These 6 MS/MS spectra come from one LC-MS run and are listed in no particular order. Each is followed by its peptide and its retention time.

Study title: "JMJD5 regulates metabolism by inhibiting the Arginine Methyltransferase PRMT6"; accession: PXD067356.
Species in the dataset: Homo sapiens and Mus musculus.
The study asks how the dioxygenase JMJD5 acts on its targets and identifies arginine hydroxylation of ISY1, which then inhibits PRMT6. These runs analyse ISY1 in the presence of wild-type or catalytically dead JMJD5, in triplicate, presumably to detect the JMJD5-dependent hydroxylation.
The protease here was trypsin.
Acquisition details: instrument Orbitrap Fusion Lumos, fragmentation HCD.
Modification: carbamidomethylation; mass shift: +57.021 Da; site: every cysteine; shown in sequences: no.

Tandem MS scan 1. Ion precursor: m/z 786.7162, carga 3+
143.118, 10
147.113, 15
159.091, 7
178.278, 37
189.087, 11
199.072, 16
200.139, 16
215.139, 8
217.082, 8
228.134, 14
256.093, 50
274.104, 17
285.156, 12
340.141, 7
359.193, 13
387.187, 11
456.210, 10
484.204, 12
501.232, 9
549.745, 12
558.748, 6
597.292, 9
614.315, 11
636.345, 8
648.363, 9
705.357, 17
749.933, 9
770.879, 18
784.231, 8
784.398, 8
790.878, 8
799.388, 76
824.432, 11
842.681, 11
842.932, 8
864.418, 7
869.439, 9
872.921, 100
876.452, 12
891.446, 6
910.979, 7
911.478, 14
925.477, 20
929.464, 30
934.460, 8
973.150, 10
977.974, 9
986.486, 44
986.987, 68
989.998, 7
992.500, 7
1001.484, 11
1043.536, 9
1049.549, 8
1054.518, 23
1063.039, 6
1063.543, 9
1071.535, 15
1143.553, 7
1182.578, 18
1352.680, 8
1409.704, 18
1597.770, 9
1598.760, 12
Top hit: DTGLNLFGMGGLQETSTTRTMK
Estimated confidence: 99%
Peak identities:
147.113: y1
189.087: a2
199.072: b2-18
200.139: int. LN-28
217.082: b2
228.134: int. LN
256.093: b3-18
274.104: b3
285.156: int. GLN
359.193: a4
387.187: b4
484.204: b5-17
501.232: b5
597.292: b6-17
614.315: b6
636.345: y5
705.357: y13(2+)
770.879: y14(2+)
790.878: y15-17(2+)
799.388: y15(2+)
824.432: y7
872.921: y16(2+)
925.477: y8
929.464: y17(2+)
977.974: y18-17(2+)
986.486: y18(2+)
986.987: y18(2+) 13C
1054.518: y9
1071.535: y20(2+)
1182.578: y10
1352.680: y12
1409.704: y13
1597.770: y15
1598.760: y15 13C
RT: 45.1 min

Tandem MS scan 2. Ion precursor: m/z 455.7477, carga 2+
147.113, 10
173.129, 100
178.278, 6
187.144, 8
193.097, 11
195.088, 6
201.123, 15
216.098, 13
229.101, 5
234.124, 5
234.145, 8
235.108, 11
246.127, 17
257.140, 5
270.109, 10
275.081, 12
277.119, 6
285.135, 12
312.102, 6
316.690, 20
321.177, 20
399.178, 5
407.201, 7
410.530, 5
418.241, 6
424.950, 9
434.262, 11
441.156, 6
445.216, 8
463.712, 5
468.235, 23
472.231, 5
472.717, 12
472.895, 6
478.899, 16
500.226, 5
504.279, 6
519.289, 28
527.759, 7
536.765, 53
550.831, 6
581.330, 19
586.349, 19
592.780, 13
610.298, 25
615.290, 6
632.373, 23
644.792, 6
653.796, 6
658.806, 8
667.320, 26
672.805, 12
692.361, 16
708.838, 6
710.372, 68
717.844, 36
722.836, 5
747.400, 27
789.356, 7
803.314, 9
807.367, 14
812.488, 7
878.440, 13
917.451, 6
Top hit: SIEFLSSK
Estimated confidence: 99%
Peak identities:
147.113: y1
173.129: a2
201.123: b2
234.145: y2
321.177: y3
434.262: y4
581.330: y5
692.361: y6-18
710.372: y6
Likely interfering peptide: NCLTNFHGMDLTRDK (4+, m/z 456.22): b2 275.081, y3 418.241, y4 519.289, y5 632.373, y6 747.400, y7 878.440
RT: 32.4 min

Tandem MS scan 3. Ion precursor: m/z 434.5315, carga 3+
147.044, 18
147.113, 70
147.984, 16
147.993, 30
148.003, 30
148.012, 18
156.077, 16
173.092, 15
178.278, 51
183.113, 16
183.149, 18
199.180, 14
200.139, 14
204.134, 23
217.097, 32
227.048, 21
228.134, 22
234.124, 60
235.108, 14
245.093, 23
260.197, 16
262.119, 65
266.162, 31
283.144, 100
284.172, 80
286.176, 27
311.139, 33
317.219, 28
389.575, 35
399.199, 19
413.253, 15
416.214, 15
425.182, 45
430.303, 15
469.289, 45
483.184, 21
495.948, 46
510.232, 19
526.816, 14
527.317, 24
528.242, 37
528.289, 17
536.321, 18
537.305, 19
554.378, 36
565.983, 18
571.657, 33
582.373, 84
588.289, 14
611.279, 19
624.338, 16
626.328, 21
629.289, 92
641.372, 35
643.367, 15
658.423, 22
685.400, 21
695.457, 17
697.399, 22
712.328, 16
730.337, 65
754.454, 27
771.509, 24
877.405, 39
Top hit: YFNFTTEDHK
Estimated confidence: 99%
Peak identities:
147.113: y1
266.162: y2-18
283.144: a2
284.172: y2
311.139: b2
399.199: y3
425.182: b3
483.184: int. TEDH
510.232: y4-18
528.242: y4
611.279: y5-18
629.289: y5
712.328: y6-18
730.337: y6
877.405: y7
RT: 29.2 min

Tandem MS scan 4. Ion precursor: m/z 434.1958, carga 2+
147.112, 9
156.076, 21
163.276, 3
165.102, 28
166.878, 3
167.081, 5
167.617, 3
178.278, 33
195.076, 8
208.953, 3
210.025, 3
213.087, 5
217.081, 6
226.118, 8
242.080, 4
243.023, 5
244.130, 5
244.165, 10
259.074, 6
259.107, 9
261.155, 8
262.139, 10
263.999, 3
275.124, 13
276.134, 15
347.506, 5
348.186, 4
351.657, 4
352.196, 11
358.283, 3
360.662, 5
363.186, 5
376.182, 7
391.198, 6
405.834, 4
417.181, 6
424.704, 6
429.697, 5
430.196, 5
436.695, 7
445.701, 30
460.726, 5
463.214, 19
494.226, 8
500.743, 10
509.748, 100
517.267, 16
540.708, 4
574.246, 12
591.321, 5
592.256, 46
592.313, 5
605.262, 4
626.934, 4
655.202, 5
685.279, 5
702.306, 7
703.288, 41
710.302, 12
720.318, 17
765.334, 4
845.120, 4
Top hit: FQESNDK
Estimated confidence: 99%
Peak identities:
147.112: y1
244.130: y2-18
259.107: b2-17
262.139: y2
276.134: b2
351.657: y6-18(2+)
360.662: y6(2+)
376.182: y3
463.214: y4
574.246: y5-18
592.256: y5
702.306: y6-18
703.288: y6-17
720.318: y6
RT: 5.7 min

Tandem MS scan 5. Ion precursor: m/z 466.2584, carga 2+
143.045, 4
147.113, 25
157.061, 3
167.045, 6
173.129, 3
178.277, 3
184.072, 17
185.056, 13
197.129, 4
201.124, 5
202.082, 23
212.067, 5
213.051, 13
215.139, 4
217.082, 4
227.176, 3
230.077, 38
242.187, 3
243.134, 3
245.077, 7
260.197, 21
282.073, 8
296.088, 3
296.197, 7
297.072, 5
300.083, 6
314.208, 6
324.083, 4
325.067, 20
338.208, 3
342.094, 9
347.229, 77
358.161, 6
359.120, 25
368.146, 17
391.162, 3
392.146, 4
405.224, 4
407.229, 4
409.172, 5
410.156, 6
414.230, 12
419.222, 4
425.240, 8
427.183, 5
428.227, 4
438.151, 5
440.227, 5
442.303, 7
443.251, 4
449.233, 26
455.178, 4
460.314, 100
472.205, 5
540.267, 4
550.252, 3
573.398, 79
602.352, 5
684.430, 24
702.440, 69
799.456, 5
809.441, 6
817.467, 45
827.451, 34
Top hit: NDEILSLK
Estimated confidence: 99%
Peak identities:
147.113: y1
173.129: int. LS-28
201.124: int. LS
202.082: a2
212.067: b2-18
213.051: b2-17
215.139: int. EI-28
217.082: int. DE-28
227.176: int. IL
230.077: b2
242.187: y2-18
243.134: int. EI
245.077: int. DE
260.197: y2
296.197: int. ILS-18
314.208: int. ILS
342.094: b3-17
347.229: y3
358.161: int. DEI
359.120: b3
442.303: y4-18
443.251: int. EILS
455.178: b4-17
460.314: y4
472.205: b4
573.398: y5
684.430: y6-18
702.440: y6
799.456: y7-18
817.467: y7
RT: 32.3 min

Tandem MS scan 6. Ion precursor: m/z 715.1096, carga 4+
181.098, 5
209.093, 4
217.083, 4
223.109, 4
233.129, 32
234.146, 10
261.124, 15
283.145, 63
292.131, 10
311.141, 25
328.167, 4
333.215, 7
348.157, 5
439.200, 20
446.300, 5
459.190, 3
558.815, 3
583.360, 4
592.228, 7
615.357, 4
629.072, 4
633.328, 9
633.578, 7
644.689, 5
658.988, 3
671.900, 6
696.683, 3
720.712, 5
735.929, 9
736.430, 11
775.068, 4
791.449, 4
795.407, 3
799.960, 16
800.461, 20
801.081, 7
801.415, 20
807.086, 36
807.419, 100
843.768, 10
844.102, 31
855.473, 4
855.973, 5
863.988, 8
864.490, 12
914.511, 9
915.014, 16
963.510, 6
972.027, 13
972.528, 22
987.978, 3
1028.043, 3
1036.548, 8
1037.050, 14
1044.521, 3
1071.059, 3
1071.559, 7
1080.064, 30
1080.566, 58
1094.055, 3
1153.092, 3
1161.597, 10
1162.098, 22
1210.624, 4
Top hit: FYQPYSEDTQQQIIRETFHLVSK
Estimated confidence: 99%
Peak identities:
234.146: y2
283.145: a2
311.141: b2
333.215: y3
348.157: int. PYS
439.200: b3
446.300: y4
558.815: y9(2+)
583.360: y5
592.228: int. PYSED
615.357: y10(2+)
671.900: y11(2+)
735.929: y12(2+)
736.430: y12(2+) 13C
791.449: y13-17(2+)
799.960: y13(2+)
800.461: y13(2+) 13C
807.086: y20(3+)
807.419: y20(3+) 13C
855.473: y14-17(2+)
855.973: y14-17(2+) 13C
863.988: y14(2+)
864.490: y14(2+) 13C
914.511: y15(2+)
915.014: y15(2+) 13C
963.510: y16-17(2+)
972.027: y16(2+)
972.528: y16(2+) 13C
1028.043: y17-17(2+)
1036.548: y17(2+)
1037.050: y17(2+) 13C
1071.059: y18-18(2+)
1071.559: y18-17(2+)
1080.064: y18(2+)
1080.566: y18(2+) 13C
1153.092: y19-17(2+)
1161.597: y19(2+)
1162.098: y19(2+) 13C
RT: 46.3 min